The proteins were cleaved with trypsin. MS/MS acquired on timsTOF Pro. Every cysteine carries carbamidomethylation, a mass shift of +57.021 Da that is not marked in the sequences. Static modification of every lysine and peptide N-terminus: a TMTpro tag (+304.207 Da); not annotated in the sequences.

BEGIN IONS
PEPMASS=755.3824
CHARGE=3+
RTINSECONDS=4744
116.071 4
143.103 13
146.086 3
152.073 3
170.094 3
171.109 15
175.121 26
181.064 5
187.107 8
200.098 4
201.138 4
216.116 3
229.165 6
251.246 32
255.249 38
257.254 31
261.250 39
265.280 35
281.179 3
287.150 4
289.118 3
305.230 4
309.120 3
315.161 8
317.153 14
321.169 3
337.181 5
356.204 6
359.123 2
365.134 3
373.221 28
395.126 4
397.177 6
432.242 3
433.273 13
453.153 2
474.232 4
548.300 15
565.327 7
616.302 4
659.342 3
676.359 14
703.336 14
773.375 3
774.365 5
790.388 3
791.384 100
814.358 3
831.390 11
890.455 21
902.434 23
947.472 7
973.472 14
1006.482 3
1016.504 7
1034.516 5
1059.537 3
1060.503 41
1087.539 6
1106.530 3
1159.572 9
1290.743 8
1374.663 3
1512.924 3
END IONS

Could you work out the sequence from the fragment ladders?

Taking the precursor at m/z 755.3824 with its charge of 3+, we get a neutral mass of 2263.125 Da.

For the y series, read from the C-terminus and start from water plus a proton (19.018):
y1 175.121: +156.103 = R
y3 373.221: +198.100 = perhaps P + T (order unknown)
y5 616.302: +243.081 = perhaps D + Q, or E + N, or G + W (order unknown)
y6 703.336: +87.034 = S
y7 831.390: +128.054 = Q
y8 902.434: +71.044 = A
y9 973.472: +71.038 = A
y10 1060.503: +87.031 = S
y11 1159.572: +99.069 = V
y? 1374.663: +215.091 = perhaps N + T, or Q + S (order unknown)
From the final y ion to the whole peptide (MH+): 889.47 = a gap of unknown composition

b series, read from the N-terminus, starting from a proton (1.007):
b? 433.273: +432.266 = perhaps Q, or A + G, after taking off the terminal +304.21 (order unknown)
b? 548.300: +115.027 = D
b? 676.359: +128.059 = Q
b? 791.384: +115.025 = D
b? 890.455: +99.071 = V
b? 947.472: +57.017 = G
b? 1034.516: +87.044 = S

Given the precursor mass, the b ion at 1034.516 and the y ion at 1159.572 break bonds that are 71.05 apart: A

What the steps support is <gap 432.266>DQDVGSAVSAAQS<gap 243.081><gap 198.100>R; they leave the rest open.

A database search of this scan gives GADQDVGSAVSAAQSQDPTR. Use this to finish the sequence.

432.266 = (+304.21)-GA (calculated 432.266)
243.081 = QD (calculated 243.086)
198.100 = PT (calculated 198.100)
Its calculated mass is 2263.100 Da, and the precursor gives 2263.125.

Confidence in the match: 0.90
Marked peaks: {"y1": 175.121, "int(VS)": 187.107, "int(DQD)": 359.123, "y3": 373.221, "b2": 433.273, "b3": 548.300, "y5": 616.302, "b4": 676.359, "y6": 703.336, "b5-H2O": 773.375, "b5-NH3": 774.365, "b5": 791.384, "y7": 831.390, "b6": 890.455, "y8": 902.434, "b7": 947.472, "y9": 973.472, "b8-H2O": 1016.504, "b8": 1034.516, "y10": 1060.503, "b9-H2O": 1087.539, "y11": 1159.572, "y14": 1374.663}